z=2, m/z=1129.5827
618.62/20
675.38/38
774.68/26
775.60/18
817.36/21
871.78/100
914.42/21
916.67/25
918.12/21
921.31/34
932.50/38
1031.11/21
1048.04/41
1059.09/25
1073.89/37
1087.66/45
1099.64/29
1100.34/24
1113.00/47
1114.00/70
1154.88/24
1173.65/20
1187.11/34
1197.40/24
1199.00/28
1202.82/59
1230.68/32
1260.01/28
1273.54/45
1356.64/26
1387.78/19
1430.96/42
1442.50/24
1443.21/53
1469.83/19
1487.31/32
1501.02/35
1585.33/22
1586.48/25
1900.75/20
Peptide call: [Acetyl]-DVVMTQTPASVSEPVGGTVTIK, very likely, 90%
Modifications: acetylation on the N-terminus; Formula: C97H164N24O35S; Theoretical neutral mass: 2257.1512 Da; Observed mass: 2257.151 Da; Order not fixed by the main ion series: D1-T7, S12-E13, G17-K22
Fragment annotation: 618.62 [y6], 675.38 [y7], 774.68 [y8], 817.36 [b7], 871.78 [y9], 914.42 [b8], 1087.66 [y11], 1187.11 [y12], 1273.54 [y13], 1387.78 [b13]

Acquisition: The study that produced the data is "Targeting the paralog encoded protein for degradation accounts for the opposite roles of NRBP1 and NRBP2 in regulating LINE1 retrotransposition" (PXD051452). Material from Homo sapiens was analysed. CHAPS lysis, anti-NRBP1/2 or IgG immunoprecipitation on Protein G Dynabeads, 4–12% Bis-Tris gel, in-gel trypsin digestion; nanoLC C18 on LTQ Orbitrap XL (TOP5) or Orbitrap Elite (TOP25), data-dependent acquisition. Recorded for this sample: strain: MCF-7; material: cells; extract: immunoprecipitate, in-gel trypsin digest. The proteins had been digested by trypsin. The fragment scans are low resolution (about ±0.5 m/z).